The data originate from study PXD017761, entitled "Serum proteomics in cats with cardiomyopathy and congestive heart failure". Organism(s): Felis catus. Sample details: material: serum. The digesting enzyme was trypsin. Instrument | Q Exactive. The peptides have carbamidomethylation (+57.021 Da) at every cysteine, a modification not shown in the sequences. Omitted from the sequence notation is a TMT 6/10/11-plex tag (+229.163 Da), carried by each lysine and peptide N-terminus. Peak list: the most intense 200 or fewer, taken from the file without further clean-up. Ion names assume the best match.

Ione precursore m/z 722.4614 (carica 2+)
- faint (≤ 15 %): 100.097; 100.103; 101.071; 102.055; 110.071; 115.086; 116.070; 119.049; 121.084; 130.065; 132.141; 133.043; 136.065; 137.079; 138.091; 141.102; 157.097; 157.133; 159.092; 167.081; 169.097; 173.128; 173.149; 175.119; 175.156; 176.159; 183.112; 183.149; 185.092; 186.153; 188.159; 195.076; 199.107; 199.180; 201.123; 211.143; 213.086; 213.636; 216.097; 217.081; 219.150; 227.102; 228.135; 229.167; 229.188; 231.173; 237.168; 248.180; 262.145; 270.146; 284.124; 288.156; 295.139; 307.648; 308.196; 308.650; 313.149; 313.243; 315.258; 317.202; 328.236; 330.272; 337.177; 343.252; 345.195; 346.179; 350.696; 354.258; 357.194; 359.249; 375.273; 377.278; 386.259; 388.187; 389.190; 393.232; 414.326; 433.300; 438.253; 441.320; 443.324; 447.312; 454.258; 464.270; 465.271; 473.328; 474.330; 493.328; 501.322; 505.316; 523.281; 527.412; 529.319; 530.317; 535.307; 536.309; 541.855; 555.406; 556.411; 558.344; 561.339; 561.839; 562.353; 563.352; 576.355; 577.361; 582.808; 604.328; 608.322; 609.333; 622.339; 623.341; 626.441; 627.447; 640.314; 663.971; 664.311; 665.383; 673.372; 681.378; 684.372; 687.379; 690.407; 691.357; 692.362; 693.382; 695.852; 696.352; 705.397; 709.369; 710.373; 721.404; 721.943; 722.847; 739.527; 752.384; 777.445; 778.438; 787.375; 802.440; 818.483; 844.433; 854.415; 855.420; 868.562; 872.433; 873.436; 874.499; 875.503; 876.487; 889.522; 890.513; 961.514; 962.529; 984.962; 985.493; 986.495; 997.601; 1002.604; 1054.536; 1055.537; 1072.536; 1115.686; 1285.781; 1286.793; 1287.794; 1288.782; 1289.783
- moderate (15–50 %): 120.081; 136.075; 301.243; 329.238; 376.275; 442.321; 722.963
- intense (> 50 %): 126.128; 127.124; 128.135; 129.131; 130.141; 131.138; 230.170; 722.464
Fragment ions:
mz,ion
127.12,tag reporter
129.13,tag reporter
128.14,tag reporter
230.17,intact tag
131.14,tag reporter
130.14,tag reporter
722.46,precursor^2
126.13,tag reporter
376.28,y1
329.24,b1
442.32,b2
722.96,precursor^2 13C
301.24,a1
555.41,b3
626.44,b4
889.52,y6
447.31,y2
1115.69,y8
576.36,y3
818.48,y5
705.40,y4
231.17,intact tag 13C
377.28,y1 13C
1002.60,y7
739.53,b5
868.56,b6
102.06,E immonium
132.14,tag reporter 13C
527.41,a3
443.32,b2 13C
414.33,a2
627.45,b4 13C
558.34,y8^2
577.36,y3 13C
556.41,b3 13C
359.25,y1-17
Likeliest peptide: VLIALEEAK 99%
Precursor error: -2.2 ppm
Backbone bonds with an ion: 8 of 8
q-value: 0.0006
Precursor neutral mass: 1442.908 Da
Termini: one end was not made by the enzyme